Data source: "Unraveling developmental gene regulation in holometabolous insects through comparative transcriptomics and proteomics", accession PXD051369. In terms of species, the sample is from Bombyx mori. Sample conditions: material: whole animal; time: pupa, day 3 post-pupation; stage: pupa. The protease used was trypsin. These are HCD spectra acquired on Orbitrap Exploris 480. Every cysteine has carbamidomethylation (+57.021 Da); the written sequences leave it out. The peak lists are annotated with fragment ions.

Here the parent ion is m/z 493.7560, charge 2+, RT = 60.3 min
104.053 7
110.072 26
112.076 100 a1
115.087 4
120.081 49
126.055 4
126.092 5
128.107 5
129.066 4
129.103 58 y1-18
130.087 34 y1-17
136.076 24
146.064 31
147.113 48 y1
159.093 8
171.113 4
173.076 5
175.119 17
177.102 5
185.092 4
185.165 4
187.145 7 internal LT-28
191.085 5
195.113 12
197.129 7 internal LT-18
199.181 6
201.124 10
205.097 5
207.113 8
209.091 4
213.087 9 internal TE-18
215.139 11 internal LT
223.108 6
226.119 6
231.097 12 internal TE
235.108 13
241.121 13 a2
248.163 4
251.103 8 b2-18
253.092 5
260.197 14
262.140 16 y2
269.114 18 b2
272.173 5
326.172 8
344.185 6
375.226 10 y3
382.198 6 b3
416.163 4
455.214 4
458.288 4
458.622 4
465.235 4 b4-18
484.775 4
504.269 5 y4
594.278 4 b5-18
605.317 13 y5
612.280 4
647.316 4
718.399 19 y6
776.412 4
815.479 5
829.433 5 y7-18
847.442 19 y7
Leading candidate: (+42.01)-PELTELDK, firm, 99%
Calculated monoisotopic mass: 985.4968 Da; Mass error: +0.7 ppm; Bonds covered: 7 of 7; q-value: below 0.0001; Protein: Nascent polypeptide associated complex protein alpha subunit (732899, Q1HQ81); Location: 2-9; Taxon: Bombyx mori